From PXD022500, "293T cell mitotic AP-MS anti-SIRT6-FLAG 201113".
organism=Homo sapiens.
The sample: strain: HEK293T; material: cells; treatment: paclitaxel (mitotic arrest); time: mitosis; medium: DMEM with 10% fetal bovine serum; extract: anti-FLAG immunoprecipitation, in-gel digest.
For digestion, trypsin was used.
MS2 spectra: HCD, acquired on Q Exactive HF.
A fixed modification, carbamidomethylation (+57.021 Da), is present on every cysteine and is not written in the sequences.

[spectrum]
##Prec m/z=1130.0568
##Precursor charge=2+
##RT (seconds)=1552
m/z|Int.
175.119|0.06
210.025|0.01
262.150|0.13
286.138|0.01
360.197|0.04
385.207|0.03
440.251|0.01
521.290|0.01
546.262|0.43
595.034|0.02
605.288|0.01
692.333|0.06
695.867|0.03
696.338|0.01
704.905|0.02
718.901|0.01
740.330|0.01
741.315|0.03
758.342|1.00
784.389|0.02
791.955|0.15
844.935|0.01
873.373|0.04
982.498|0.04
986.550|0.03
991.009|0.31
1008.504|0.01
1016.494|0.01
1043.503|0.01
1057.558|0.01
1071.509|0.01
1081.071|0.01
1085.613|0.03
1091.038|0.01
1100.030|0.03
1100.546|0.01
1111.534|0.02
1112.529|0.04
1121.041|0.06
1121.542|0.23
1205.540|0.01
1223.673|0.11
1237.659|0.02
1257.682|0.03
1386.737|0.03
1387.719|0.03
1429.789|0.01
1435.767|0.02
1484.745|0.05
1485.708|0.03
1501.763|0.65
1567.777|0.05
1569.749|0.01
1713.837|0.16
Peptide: YDLSGRPLNIKEDPDGENAR
Probability: 90%
Not ruled out: none
Theoretical neutral mass: 2258.0927 Da | Explained intensity: 78% | Backbone bonds with an ion: 8 of 19 | Protein match: Myelin expression factor 2 (MYEF2, Q9P2K5) | Protein's organism: Homo sapiens | Order not fixed by the main ion series: Y1-D2, L3-R6, P7-K11, P14-D15, G16-E17, N18-A19
Peak identities:
| m/z | ion |
|---|---|
| 175.119 | y(1) |
| 360.197 | y(3) |
| 546.262 | y(5) |
| 758.342 | y(7) |
| 873.373 | y(8) |
| 1567.777 | y(14) |
| 784.389 | y(14)^2 |
| 991.009 | y(18)^2 |
| 692.333 | b(6) |
| 1257.682 | b(11) |
| 1386.737 | b(12) |
| 1501.763 | b(13) |
| 1713.837 | b(15) |
| 740.330 | y(7)-H2O |
| 741.315 | y(7)-NH3 |
| 982.498 | y(18)-NH3^2 |
| 1484.745 | b(13)-NH3 |
| 1121.041 | prec-H2O^2 |
| 1121.542 | prec-NH3^2 |